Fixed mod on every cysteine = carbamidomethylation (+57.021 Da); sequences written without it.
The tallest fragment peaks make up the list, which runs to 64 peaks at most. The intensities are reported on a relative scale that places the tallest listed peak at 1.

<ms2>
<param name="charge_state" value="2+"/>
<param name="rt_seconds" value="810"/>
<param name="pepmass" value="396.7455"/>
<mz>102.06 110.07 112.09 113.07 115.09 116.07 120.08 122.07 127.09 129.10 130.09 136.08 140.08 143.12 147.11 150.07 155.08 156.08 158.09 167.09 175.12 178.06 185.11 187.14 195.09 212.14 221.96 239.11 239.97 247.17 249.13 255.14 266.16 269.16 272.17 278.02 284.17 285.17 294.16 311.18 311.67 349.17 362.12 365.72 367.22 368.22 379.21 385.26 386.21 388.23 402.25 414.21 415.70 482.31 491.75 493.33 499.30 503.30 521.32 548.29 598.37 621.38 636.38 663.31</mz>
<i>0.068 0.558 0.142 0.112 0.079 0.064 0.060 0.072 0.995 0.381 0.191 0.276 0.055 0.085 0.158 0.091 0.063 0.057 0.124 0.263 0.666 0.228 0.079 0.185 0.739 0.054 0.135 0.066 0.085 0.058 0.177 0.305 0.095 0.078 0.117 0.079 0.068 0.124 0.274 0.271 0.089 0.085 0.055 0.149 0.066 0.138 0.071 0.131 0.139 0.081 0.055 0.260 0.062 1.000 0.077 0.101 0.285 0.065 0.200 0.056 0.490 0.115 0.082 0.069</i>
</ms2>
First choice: GPRPLPR (favoured)
Annotation:
- 175.12: y1
- 272.17: y2
- 482.31: y4
- 155.08: b2
- 311.18: b3
- 521.32: b5
- 158.09: y1-NH3
- 255.14: y2-NH3
- 621.38: y5-NH3
- 294.16: b3-NH3
- 127.09: a2
- 493.33: a5
- 388.23: parent-NH3 2+
- 112.09: imm R-NH3

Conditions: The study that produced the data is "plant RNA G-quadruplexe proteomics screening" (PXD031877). The biological source of the sample is Arabidopsis thaliana. The sample: material: 7-day-old seedling lysate. Peptides were produced with trypsin as the protease. MS used: Q Exactive HF-X.